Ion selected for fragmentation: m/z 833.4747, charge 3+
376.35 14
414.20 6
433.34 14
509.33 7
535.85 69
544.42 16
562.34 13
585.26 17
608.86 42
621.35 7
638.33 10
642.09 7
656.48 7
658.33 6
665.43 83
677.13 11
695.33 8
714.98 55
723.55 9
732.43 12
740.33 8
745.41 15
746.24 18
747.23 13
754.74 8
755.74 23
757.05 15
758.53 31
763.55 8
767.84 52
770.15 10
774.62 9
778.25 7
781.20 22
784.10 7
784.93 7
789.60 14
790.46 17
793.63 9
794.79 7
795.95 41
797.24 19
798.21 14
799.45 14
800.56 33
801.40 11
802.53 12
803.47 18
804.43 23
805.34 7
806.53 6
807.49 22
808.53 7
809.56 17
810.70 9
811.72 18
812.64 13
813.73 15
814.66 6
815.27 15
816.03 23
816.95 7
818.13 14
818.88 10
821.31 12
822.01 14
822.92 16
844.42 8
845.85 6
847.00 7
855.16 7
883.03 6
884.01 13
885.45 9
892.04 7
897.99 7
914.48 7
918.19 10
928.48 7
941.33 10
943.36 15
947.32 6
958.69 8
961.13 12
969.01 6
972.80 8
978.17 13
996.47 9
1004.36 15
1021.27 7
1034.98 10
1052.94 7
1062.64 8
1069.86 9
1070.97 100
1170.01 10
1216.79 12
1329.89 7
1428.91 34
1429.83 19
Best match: [TMT6plex]-ALPFWNEEIVPQIK[Acetyl]EGK[TMT6plex]
Match confidence: 99%
Monoisotopic mass: 2497.3986 Da | Mass error: +1.5 ppm | Explained intensity: 37% | Cleavages seen: 12 of 16 | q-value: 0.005 | Order not fixed by the main ion series: A1-L2, P3-F4, Q12-I13
Fragment assignments: 376.35 y1; 414.20 b2; 433.34 y2; 535.85 y7^2; 544.42 y3-H2O or b7^2; 562.34 y3; 585.26 y8^2; 608.86 b8^2; 642.09 y9^2; 656.48 b9-H2O^2; 658.33 b4; 665.43 b9^2; 714.98 b10^2; 732.43 y4; 763.55 b11^2; 844.42 b5; 884.01 b13^2; 958.69 b6; 969.01 b14^2; 1070.97 y7; 1216.79 b8; 1329.89 b9; 1428.91 b10; 1429.83 b10 isotope

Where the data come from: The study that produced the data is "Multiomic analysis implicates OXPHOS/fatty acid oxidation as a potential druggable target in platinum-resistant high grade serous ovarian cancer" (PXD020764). The sample under study is from Homo sapiens. Conditions of this sample: material: cells; health: high grade serous ovarian cancer; extract: acetyl-lysine peptide enrichment (acetylome); multiplexed conditions: cell line pairs (platinum-sensitive and resistant), carboplatin 8 h, 24 h or vehicle, plus bridge channel. Proteolysis: trypsin. Tandem mass spectra were obtained on Orbitrap Fusion by means of CID fragmentation. Fragments were measured at unit resolution, so match them within 0.5 m/z.